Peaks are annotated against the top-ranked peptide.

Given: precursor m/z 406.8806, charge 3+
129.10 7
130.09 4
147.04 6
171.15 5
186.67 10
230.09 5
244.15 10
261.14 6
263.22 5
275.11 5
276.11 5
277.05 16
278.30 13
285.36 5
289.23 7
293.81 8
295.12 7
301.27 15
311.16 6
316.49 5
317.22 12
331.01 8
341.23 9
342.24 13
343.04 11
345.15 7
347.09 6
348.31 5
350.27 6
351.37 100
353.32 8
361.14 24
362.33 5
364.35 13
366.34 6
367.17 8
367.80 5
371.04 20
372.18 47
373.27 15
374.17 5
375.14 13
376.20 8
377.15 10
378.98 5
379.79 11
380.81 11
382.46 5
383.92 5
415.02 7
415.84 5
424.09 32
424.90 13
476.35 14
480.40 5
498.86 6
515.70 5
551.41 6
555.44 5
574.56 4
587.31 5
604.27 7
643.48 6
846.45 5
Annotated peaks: y1-18 129.10, y1 147.04, b2 244.15, y5-18^2+ 278.30, a3 345.15, y7^2+ 366.34, y8^2+ or b8^2+ 424.09
Sequence: KDEDSAEALLK
Reliability: 0.60
Other candidates: anything else (0.40)
Precursor neutral mass: 1217.620 Da

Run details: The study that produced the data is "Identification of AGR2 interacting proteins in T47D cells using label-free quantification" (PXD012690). This sample is of Homo sapiens origin. Conditions of this sample: strain: T47D; material: cell lysate pull-down eluate; medium: DMEM high glucose with 10% fetal bovine serum. Proteolytic enzyme: trypsin. Fragmentation: CID; instrument: LTQ Orbitrap Velos. The fragment scans are low resolution (about ±0.5 m/z).